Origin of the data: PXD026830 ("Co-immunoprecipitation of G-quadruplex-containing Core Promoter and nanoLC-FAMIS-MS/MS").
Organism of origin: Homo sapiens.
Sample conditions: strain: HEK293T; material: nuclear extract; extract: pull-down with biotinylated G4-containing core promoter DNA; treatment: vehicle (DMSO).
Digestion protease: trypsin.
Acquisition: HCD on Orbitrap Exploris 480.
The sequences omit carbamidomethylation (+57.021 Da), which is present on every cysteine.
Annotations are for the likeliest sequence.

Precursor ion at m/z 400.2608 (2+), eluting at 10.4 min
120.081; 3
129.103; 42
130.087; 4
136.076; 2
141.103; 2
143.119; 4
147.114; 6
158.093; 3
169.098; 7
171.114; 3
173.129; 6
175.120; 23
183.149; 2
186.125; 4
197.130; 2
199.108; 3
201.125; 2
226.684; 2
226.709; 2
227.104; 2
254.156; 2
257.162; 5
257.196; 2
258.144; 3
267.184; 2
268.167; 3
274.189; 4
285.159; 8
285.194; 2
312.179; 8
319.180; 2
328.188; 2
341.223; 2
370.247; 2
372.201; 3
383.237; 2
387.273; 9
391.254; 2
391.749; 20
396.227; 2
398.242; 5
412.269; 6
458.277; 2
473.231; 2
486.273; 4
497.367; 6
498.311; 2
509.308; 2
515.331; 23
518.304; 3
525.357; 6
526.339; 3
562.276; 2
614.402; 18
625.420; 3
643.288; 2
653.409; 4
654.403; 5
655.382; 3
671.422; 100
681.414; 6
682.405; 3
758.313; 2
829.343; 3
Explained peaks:
ion	m/z
y1 +R	175.120
y2 +V	274.189
y3 +I	387.273
y4 +Q	515.331
y5 +V	614.402
y6 +G	671.422
b2 +KG	186.125
b3 +V	285.194
b5 +QI	526.339
y1-17	158.093
y2-17	257.162
y3-17	370.247
y6-17	654.403
b2-17	169.098
b3-18	267.184
b3-17	268.167
b4-17	396.227
b5-17	509.308
a3	257.196
precursor-18(2+)	391.254
precursor-17(2+)	391.749
int GVQ	285.159
int GVQI	398.242
Proposed sequence: KGVQIVR
Confidence in the match: near certain, 99%
Other candidates: none found
Modified residues: none | Bond coverage: 6 of 6 | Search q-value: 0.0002 | Organism: Homo sapiens | Measured neutral mass: 798.507 Da